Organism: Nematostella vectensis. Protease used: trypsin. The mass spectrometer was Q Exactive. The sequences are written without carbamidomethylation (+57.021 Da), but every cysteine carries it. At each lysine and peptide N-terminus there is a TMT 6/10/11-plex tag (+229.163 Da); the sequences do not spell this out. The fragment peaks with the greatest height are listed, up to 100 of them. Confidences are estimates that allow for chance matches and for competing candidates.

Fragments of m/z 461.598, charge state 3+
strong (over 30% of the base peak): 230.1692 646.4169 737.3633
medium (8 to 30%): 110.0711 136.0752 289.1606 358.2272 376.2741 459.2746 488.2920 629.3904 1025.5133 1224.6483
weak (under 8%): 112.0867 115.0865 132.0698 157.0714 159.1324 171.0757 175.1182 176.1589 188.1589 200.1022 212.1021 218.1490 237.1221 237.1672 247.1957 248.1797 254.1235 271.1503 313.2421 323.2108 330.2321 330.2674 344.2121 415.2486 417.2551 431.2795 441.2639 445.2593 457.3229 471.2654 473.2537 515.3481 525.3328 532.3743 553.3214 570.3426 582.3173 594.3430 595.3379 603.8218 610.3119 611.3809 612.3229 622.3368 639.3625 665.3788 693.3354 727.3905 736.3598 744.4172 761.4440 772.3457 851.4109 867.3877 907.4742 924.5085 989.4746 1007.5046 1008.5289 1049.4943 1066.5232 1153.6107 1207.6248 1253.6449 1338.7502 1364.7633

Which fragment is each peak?
376.27 → y1
532.37 → y2
646.42 → y3
761.44 → y4
924.51 → y5
358.23 → b1
459.27 → b2
622.34 → b3
737.36 → b4
851.41 → b5
1007.50 → b6
515.35 → y2-NH3
629.39 → y3-NH3
744.42 → y4-NH3
907.47 → y5-NH3
1008.53 → y6-NH3
441.26 → b2-H2O
330.23 → a1
431.28 → a2
594.34 → a3
271.15 → int. NR
112.09 → immonium R-NH3
136.08 → immonium Y
230.17 → cleaved tag

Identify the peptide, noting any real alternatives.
{"QTYDNRK": "99%"}

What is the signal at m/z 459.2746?
At m/z 459.2746: b2, corresponding to the first 2 residues (QT), charge 1+.

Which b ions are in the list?
b1, b2, b3, b4, b5 and b6.

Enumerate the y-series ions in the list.
y1, y2, y3, y4 and y5.